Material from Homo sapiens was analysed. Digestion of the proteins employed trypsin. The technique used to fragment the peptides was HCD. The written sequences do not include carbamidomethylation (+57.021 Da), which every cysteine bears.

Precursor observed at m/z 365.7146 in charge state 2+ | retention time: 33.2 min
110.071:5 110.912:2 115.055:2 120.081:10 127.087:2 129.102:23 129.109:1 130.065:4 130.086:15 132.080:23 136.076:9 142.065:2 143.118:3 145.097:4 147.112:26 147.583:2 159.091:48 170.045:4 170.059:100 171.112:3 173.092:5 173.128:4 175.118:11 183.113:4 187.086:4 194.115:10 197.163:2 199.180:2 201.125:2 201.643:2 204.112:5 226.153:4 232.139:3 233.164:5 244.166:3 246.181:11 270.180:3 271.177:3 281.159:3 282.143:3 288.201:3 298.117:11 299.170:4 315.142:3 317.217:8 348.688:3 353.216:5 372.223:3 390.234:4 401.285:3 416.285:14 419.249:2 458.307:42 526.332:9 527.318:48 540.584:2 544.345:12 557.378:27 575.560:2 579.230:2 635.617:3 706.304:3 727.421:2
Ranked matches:
* WQVAVK | very strong, 99%
PTMs: none
Calculated monoisotopic mass: 729.4174 Da
Precursor error: -3.7 ppm
From protein: Cadherin-2 (CDH2, P19022)
Protein positions: 115-120
Protein's organism: Homo sapiens
Measured neutral mass: 729.415 Da
Explained peaks: y1-H2O = 129.102, y1-NH3 = 130.086, y1 = 147.112, W immonium = 159.091, y2 = 246.181, int. VAV = 270.180, b2-NH3 = 298.117, int. QVA = 299.170, b2 = 315.142, y3 = 317.217, y4 = 416.285, y5-NH3 = 527.318, y5 = 544.345